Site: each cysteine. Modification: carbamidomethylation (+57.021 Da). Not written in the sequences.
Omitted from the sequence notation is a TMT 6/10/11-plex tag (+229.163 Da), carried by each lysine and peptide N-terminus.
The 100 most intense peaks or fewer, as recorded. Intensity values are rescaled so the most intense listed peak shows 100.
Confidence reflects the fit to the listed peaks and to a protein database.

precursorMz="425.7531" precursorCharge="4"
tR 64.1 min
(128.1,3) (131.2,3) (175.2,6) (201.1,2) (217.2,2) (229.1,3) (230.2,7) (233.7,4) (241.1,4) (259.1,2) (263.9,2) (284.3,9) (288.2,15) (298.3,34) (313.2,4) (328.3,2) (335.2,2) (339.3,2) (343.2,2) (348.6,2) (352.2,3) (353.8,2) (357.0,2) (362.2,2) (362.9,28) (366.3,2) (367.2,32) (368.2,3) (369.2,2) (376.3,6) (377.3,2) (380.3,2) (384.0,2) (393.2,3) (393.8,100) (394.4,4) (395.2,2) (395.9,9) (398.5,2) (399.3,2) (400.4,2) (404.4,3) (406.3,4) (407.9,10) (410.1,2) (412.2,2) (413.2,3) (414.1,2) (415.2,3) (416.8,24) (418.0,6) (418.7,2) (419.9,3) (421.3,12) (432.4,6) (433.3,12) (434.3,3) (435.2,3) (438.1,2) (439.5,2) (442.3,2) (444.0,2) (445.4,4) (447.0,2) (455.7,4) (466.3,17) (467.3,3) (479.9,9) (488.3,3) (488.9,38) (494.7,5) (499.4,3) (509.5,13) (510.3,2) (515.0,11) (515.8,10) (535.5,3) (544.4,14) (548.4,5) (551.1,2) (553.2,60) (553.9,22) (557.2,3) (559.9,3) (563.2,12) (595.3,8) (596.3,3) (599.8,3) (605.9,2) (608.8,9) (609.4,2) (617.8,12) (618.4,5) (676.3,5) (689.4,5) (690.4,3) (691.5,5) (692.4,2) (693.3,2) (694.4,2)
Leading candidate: HVEEEGKGK
Certainty: almost certain
Modified residues: only the fixed ones
Formula: C66[13C]12H129N16[15N]3O22
Monoisotopic mass: 1698.9873 Da
Precursor mass error: -2.4 ppm
Backbone bonds with an ion: 7 of 8
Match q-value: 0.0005
Measured neutral mass: 1698.983 Da
Termini: one end was not made by the enzyme
Marked peaks:
553.2	y6^2+
488.9	y5^2+
298.3	b3^2+
367.2	b1
362.9	b4^2+
466.3	b2
544.4	y6-18^2+
433.3	y2
421.3	p-18^4+
617.8	y7^2+
479.9	y5-18^2+
395.9	y3^2+
595.3	b3
376.3	y1
368.2	b1 M+1
467.3	b2 M+1
434.3	y2 M+1
596.3	b3 M+1
377.3	y1 M+1

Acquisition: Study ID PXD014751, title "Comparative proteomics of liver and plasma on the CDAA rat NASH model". In terms of species, the sample is from Rattus norvegicus. Sample conditions: strain: Han Wistar (RjHan:WI); time: 12 weeks on diet; diet: CDAA and CSAA animals mixed in one TMT plex. The protease here was trypsin. Fragmentation by CID; spectra measured on Orbitrap Fusion Lumos. Expect fragment mass errors of up to 0.5 m/z.